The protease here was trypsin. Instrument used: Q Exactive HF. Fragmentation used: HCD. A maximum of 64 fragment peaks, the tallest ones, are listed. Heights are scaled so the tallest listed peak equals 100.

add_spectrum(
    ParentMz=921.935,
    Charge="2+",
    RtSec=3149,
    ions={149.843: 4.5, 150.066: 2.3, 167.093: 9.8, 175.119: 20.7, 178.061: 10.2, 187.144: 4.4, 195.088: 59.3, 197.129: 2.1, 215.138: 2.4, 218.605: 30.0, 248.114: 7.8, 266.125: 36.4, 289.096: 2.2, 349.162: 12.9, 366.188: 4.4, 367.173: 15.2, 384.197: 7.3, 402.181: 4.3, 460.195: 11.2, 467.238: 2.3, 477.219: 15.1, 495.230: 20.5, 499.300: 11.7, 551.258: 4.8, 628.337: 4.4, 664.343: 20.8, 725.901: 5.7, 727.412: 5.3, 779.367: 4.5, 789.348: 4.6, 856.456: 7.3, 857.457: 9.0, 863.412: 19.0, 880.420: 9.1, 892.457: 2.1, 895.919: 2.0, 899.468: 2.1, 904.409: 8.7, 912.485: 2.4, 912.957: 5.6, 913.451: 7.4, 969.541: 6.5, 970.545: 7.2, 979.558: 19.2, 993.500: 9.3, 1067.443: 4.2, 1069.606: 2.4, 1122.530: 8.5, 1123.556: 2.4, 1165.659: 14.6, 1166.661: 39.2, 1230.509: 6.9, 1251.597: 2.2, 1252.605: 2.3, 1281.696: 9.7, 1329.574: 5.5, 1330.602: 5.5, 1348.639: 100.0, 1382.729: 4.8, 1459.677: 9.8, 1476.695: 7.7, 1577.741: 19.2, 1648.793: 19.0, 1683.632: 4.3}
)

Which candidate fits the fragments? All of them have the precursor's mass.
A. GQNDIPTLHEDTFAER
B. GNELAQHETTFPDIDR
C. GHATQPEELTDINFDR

It's C: GHATQPEELTDINFDR. Matches among the b and y ions: 1 for A, 2 for B and 16 for C.

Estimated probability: 0.99
Marked peaks:
| m/z | ion |
|---|---|
| 167.093 | a2 |
| 175.119 | y1 |
| 187.144 | internal LT-CO |
| 195.088 | b2 |
| 197.129 | internal LT-H2O |
| 215.138 | internal LT |
| 248.114 | b3-H2O |
| 266.125 | b3 |
| 349.162 | b4-H2O |
| 367.173 | b4 |
| 467.238 | a5 |
| 477.219 | b5-H2O |
| 495.230 | b5 |
| 551.258 | y4 |
| 664.343 | y5 |
| 779.367 | y6 |
| 880.420 | y7 |
| 993.500 | y8 |
| 1122.530 | y9 |
| 1251.597 | y10 |
| 1252.605 | y10 iso1 |
| 1348.639 | y11 |
| 1459.677 | y12-NH3 |
| 1476.695 | y12 |
| 1577.741 | y13 |
| 1648.793 | y14 |
Apparently also in the isolation window: AGTNDTDPVIEVEPAGVR, 2+, precursor 920.46. Ions: y5 499.300, y6 628.337, y7 727.412, y8 856.456, y9 969.541, y11 1165.659